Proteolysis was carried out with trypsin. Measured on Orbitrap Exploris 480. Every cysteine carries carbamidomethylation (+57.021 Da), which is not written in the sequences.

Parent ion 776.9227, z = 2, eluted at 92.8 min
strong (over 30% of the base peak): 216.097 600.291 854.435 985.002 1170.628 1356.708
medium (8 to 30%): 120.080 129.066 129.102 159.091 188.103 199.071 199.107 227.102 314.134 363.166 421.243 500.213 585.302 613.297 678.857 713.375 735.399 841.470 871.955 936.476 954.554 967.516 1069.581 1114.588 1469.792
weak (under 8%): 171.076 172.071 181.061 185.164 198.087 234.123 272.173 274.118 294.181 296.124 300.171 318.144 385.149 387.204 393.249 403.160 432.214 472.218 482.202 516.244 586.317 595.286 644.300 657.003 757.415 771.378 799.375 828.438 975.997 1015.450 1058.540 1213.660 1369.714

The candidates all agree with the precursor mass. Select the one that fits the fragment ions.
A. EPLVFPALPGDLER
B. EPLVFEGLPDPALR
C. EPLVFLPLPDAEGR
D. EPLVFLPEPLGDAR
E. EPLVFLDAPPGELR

EPLVFLPLPDAEGR, labeled C. b and y ions with a match: 5 for A, 5 for B, 8 for C, 6 for D and 6 for E.

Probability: 99%
What each peak is:
immonium F 120.080
a2 199.107
b2 227.102
b4-H2O 421.243
y4 432.214
b5 586.317
y6 644.300
y8 854.435
y9 967.516
y10 1114.588
y11 1213.660